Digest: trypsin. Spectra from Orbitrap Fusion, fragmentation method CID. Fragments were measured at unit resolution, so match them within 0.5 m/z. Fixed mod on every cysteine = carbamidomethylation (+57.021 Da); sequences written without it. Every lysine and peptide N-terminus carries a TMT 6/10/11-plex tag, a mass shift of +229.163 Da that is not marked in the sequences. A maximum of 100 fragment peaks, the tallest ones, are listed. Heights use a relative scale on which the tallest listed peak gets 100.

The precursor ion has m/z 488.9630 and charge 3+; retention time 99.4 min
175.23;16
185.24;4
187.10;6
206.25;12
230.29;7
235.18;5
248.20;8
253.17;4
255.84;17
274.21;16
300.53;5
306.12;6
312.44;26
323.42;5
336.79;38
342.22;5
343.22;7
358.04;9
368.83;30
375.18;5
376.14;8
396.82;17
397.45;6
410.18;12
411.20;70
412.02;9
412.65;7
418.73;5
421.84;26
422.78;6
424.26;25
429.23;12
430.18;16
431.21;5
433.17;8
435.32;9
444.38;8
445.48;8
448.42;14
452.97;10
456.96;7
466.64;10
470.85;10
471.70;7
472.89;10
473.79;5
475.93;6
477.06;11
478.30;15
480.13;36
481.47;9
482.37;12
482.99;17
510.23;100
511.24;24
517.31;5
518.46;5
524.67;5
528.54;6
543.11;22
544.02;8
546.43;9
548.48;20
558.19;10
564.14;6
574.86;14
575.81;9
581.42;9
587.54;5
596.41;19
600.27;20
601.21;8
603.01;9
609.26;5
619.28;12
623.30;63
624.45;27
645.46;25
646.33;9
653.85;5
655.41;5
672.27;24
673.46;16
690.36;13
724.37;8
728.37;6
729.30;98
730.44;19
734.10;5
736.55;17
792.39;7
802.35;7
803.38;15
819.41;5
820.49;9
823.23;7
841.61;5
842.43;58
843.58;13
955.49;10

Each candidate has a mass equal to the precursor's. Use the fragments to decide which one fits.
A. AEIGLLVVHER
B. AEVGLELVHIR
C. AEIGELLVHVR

Candidate C: AEIGELLVHVR. b and y ions matched: 8 for A, 5 for B and 20 for C.

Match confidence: confident
Ions assigned: 274.21 -> y2+ | 411.20 -> y3+ | 510.23 -> y4+ | 623.30 -> y5+ | 312.44 -> y5++ | 736.55 -> y6+ | 368.83 -> y6++ | 433.17 -> y7++ | 430.18 -> b2+ | 600.27 -> b4+ | 729.30 -> b5+ | 842.43 -> b6+ | 421.84 -> b6++ | 955.49 -> b7+ | 478.30 -> b7++ | 596.41 -> b9++ | 482.99 -> parent-H2O+++ | 412.02 -> y3+ M+1 | 431.21 -> b2+ M+1 | 511.24 -> y4+ M+1 | 601.21 -> b4+ M+1 | 624.45 -> y5+ M+1 | 730.44 -> b5+ M+1 | 843.58 -> b6+ M+1